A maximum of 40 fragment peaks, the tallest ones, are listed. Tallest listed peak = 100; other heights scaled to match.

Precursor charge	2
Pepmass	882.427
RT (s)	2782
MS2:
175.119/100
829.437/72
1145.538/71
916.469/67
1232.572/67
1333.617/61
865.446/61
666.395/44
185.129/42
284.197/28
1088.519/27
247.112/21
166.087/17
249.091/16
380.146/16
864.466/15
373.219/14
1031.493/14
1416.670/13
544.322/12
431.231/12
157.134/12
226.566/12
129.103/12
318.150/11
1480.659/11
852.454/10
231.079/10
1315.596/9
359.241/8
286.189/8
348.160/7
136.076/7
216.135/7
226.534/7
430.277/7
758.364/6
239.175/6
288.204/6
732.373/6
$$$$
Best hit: IAVM(ox)TSGGDSPGMNAAIR, 99%
Modified residues: oxidation on M4
Matched intensity: 72%
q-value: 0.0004
Protein match: ATP-dependent 6-phosphofructokinase (pfkA, H9UET0)
Location: 4-21
Explained peaks: 157.134 a2, 175.119 y1, 185.129 b2, 231.079 internal-M(ox)T-H2O, 247.112 internal-VM(ox), 249.091 internal-M(ox)T, 284.197 b3, 288.204 y2, 318.150 internal-AVM(ox), 348.160 internal-VM(ox)T, 359.241 y3, 430.277 y4, 431.231 b4, 544.322 y5, 829.437 y8, 916.469 y9, 1031.493 y10, 1088.519 y11, 1145.538 y12, 1232.572 y13, 1333.617 y14, 1480.659 y15

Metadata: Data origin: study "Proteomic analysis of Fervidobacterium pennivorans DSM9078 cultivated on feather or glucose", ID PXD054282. Organism of origin: Fervidobacterium pennivorans DSM 9078. The protease here was trypsin. Instrument: Orbitrap Exploris 480.